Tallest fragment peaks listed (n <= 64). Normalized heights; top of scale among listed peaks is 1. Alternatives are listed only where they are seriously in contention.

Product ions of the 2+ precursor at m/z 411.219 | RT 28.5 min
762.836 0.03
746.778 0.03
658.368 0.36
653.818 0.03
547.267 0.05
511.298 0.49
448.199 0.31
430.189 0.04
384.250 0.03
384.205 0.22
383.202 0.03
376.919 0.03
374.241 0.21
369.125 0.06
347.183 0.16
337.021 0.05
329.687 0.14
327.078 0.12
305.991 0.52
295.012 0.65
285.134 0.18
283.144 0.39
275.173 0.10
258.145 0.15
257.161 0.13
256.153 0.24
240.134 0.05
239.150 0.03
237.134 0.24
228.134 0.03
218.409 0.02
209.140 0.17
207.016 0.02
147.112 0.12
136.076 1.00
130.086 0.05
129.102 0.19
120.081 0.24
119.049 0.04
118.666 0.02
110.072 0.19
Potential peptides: {"YFHVQK": "99%"}
Modified residues: none | Molecular formula: C40H56N10O9 | Calculated monoisotopic mass: 820.4232 Da | Cleavages seen: 5 of 5 | Protein match: AT-rich interactive domain-containing protein 3B (ARID3B, Q8IVW6) | Species: Homo sapiens | Residues whose order the peaks leave open: none
Annotated peaks:
| m/z | ion |
|---|---|
| 147.112 | y1 |
| 275.173 | y2 |
| 374.241 | y3 |
| 511.298 | y4 |
| 256.153 | y4++ |
| 658.368 | y5 |
| 329.687 | y5++ |
| 448.199 | b3 |
| 547.267 | b4 |
| 129.102 | y1-H2O |
| 130.086 | y1-NH3 |
| 257.161 | y2-H2O |
| 258.145 | y2-NH3 |
| 430.189 | b3-H2O |
| 283.144 | a2 |
| 209.140 | int(HV-CO) |
| 228.134 | int(VQ) |
| 237.134 | int(HV) |
| 285.134 | int(FH) |
| 384.205 | int(FHV) |
| 110.072 | imm H |
| 120.081 | imm F |
| 136.076 | imm Y |

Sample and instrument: The biological source of the sample is Homo sapiens. The protease used was trypsin. Spectra were acquired by HCD fragmentation.